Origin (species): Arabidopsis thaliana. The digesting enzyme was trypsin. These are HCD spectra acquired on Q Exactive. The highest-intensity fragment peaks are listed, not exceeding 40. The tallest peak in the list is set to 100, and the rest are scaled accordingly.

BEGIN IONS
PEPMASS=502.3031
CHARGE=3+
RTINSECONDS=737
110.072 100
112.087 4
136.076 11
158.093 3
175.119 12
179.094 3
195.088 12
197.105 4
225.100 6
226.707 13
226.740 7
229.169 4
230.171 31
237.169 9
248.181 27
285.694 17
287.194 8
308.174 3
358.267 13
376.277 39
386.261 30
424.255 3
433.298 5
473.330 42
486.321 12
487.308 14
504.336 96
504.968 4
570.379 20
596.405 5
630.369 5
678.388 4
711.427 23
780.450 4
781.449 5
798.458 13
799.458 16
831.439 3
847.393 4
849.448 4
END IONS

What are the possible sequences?
1) (tmt)-GVPLDSHPPK(tmt)	90%

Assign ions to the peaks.
mz,ion
376.28,y1
473.33,y2
237.17,y2++
570.38,y3
285.69,y3++
287.19,b1
386.26,b2
596.41,b4
711.43,b5
798.46,b6
780.45,b6-H2O
358.27,a2
197.11,SH-CO internal
225.10,SH internal
110.07,immonium H
230.17,intact tag

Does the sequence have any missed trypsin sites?
Missed sites: 0.